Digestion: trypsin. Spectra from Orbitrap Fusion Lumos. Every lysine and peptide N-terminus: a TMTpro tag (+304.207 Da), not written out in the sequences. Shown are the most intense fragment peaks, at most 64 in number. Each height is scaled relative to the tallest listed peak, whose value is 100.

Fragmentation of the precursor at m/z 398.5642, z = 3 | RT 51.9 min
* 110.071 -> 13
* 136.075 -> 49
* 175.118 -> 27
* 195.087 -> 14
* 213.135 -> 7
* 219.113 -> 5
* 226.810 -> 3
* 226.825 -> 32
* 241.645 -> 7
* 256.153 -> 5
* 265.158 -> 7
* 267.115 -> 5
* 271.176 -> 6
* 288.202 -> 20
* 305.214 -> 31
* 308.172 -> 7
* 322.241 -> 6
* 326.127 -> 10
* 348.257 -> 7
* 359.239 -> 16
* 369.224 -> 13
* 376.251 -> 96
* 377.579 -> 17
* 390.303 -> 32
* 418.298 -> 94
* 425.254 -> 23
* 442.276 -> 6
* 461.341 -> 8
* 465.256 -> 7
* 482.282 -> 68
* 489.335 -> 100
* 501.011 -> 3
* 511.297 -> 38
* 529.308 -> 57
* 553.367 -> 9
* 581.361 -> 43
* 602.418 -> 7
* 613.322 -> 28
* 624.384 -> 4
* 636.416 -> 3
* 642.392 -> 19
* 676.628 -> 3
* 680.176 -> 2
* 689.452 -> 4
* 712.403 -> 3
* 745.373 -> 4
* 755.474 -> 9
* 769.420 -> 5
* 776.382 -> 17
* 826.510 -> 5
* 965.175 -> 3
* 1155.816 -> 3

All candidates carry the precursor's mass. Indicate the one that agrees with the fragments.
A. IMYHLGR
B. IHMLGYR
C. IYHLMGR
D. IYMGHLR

Option D, IYMGHLR. Matched b and y fragment ions: 6 for A, 3 for B, 5 for C and 11 for D.

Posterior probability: 99%
Peak assignments: 175.118 y1, 288.202 y2, 213.135 y3(2+), 482.282 y4, 241.645 y4(2+), 613.322 y5, 776.382 y6, 418.298 b1, 581.361 b2, 712.403 b3, 769.420 b4, 271.176 y2-NH3, 465.256 y4-NH3, 390.303 a1, 553.367 a2, 195.087 internal-GH, 308.172 internal-GHL, 326.127 internal-MGH, 110.071 imm(H), 136.075 imm(Y), 305.214 intact tag